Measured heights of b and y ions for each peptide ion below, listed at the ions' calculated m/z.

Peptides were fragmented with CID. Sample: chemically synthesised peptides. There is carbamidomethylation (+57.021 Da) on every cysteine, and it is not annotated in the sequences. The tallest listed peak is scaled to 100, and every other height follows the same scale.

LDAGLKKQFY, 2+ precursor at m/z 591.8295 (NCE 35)
```text
229.118 (5) = b2+
300.155 (2) = b3+
329.150 (2) = y2+
357.177 (4) = b4+
413.745 (4) = y6++
427.758 (5) = b8++
442.255 (8) = y7++
457.208 (5) = y3+
470.261 (5) = b5+
477.774 (100) = y8++
501.293 (4) = b9++
535.287 (16) = y9++
585.303 (6) = y4+
598.356 (1) = b6+
713.398 (10) = y5+
726.451 (3) = b7+
826.482 (4) = y6+
854.509 (5) = b8+
883.504 (7) = y7+
954.541 (7) = y8+
1069.568 (1) = y9+
```

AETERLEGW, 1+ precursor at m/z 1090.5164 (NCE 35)
```text
431.177 (1) = b4+
587.278 (25) = b5+
660.346 (35) = y5+
700.362 (10) = b6+
789.389 (6) = y6+
829.405 (100) = b7+
886.427 (14) = b8+
890.437 (86) = y7+
1019.479 (2) = y8+
```

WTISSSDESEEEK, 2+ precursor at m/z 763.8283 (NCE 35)
```text
276.155 (3) = y2+
288.134 (14) = b2+
401.218 (3) = b3+
405.198 (4) = y3+
488.250 (7) = b4+
534.241 (6) = y4+
563.723 (2) = y10++
575.282 (2) = b5+
620.265 (9) = y11++
621.273 (20) = y5+
662.314 (2) = b6+
670.789 (2) = y12++
750.315 (11) = y6+
777.341 (2) = b7+
865.342 (23) = y7+
906.384 (3) = b8+
952.374 (41) = y8+
993.416 (1) = b9+
1039.406 (50) = y9+
1122.459 (2) = b10+
1126.438 (100) = y10+
1239.522 (68) = y11+
1251.501 (3) = b11+
1340.570 (9) = y12+
1380.544 (3) = b12+
```

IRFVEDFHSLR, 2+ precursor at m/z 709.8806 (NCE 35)
```text
270.192 (5) = b2+
288.203 (1) = y2+
375.235 (3) = y3+
417.261 (2) = b3+
452.220 (1) = y7++
501.754 (1) = y8++
512.294 (4) = y4+
516.329 (2) = b4+
522.767 (5) = b8++
566.283 (8) = b9++
575.288 (3) = y9++
622.825 (4) = b10++
645.372 (21) = b5+
653.339 (5) = y10++
659.362 (100) = y5+
760.399 (96) = b6+
774.389 (17) = y6+
903.432 (6) = y7+
907.467 (5) = b7+
1002.500 (5) = y8+
1044.526 (5) = b8+
1131.558 (5) = b9+
1149.569 (17) = y9+
1244.642 (9) = b10+
```

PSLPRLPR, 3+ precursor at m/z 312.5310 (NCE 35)
```text
175.119 (2) = y1+
185.092 (2) = b2+
272.172 (1) = y2+
276.169 (1) = b5++
298.176 (1) = b3+
319.708 (5) = y5++
376.250 (15) = y6++
419.767 (100) = y7++
```

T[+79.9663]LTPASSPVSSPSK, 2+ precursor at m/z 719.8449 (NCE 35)
```text
295.105 (13) = b2+
331.198 (2) = y3+
396.153 (25) = b3+
418.230 (1) = y4+
505.262 (3) = y5+
522.272 (12) = y11++
564.243 (2) = b5+
572.796 (15) = y12++
604.330 (1) = y6+
651.275 (2) = b6+
701.383 (11) = y7+
788.415 (4) = y8+
875.447 (3) = y9+
934.428 (1) = b9+
1043.537 (100) = y11+
1144.584 (2) = y12+
```

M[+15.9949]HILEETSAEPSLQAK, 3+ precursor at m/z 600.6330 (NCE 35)
```text
322.192 (13) = y6++
346.208 (1) = y3+
385.181 (1) = b6++
386.714 (3) = y7++
422.232 (3) = y8++
435.705 (3) = b7++
459.293 (2) = y4+
465.748 (3) = y9++
479.221 (5) = b8++
511.270 (2) = b4+
514.740 (8) = b9++
516.272 (4) = y10++
546.325 (4) = y5+
579.261 (100) = b10++
580.793 (7) = y11++
627.787 (5) = b11++
640.312 (1) = b5+
643.377 (71) = y6+
645.315 (2) = y12++
671.303 (2) = b12++
701.857 (1) = y13++
727.845 (1) = b13++
758.399 (1) = y14++
769.355 (3) = b6+
772.420 (14) = y7+
791.875 (6) = b14++
827.393 (3) = b15++
843.457 (7) = y8+
870.403 (4) = b7+
930.489 (2) = y9+
957.435 (3) = b8+
1028.472 (3) = b9+
1157.514 (5) = b10+
```